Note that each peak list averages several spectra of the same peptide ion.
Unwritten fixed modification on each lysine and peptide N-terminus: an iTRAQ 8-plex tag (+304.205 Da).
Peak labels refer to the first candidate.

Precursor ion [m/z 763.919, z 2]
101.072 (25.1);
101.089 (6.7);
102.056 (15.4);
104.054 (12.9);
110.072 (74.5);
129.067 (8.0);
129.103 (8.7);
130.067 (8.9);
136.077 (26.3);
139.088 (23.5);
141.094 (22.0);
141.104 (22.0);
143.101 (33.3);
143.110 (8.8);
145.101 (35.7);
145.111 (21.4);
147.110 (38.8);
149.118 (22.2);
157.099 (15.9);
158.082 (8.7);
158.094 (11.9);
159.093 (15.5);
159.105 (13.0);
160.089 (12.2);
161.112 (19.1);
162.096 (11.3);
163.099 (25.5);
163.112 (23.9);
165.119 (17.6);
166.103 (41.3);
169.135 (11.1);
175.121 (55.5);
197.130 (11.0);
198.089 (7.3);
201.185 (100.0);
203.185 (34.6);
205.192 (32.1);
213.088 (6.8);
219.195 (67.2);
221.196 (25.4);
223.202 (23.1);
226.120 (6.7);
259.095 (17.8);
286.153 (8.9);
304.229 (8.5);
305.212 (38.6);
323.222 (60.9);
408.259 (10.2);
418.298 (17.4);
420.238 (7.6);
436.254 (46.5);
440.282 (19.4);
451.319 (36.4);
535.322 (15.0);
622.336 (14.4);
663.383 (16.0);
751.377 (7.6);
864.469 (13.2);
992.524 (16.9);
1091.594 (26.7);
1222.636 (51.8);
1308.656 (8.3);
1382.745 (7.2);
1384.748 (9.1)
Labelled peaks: 175.121: y1, 622.336: y5, 751.377: y6, 864.469: y7, 992.524: y8, 1091.594: y9, 436.254: b1, 535.322: b2, 663.383: b3, 158.094: y1-NH3, 286.153: y2-NH3, 408.259: a1, 101.072: immonium Q, 102.056: immonium E, 104.054: immonium M, 305.212: whole tag
Candidate peptides: {"MVQLETFAQR": "99%"}
Modified residues: only the fixed ones | Calculated monoisotopic mass: 1525.8230 Da | Backbone bonds with an ion: 6 of 9 | Organism: Escherichia coli

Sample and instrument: The sample under study is from Escherichia coli. The spectra were recorded with HCD fragmentation.